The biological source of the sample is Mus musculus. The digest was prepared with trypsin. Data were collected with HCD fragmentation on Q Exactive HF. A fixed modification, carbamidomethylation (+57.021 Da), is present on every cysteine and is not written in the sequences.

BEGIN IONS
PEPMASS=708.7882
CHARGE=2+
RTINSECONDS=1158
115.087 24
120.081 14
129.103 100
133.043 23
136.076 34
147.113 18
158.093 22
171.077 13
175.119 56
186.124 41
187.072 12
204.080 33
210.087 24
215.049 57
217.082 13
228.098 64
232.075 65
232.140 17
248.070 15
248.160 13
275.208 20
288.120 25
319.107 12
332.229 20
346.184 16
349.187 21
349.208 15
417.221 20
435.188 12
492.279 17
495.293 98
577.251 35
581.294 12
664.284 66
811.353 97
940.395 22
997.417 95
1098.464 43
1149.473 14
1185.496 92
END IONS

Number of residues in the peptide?
A total of 13 residues.

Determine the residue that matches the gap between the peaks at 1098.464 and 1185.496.
The gap comes to 87.032. The residue that fits is serine (S), residue mass 87.032.

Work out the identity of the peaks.
175.119 → y1 +R
232.140 → y2 +G
346.184 → y3 +N
417.221 → y4 +A
577.251 → y5 +C
664.284 → y6 +S
811.353 → y7 +F
940.395 → y8 +E
997.417 → y9 +G
1098.464 → y10 +T
1185.496 → y11 +S
232.075 → b2 +AC
319.107 → b3 +S
158.093 → y1-NH3
204.080 → a2
187.072 → int GE
248.070 → int CS
288.120 → int TGE
435.188 → int TGEF
120.081 → imm. F
133.043 → imm. C(cam)

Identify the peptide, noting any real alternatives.
ACSTGEFSCANGR (confidence 99%)

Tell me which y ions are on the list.
y1, y2, y3, y4, y5, y6, y7, y8, y9, y10 and y11.

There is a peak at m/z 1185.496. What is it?
m/z: 1185.496 | Ion: y11 | Description: the last 11 residues (STGEFSCANGR), charge 1+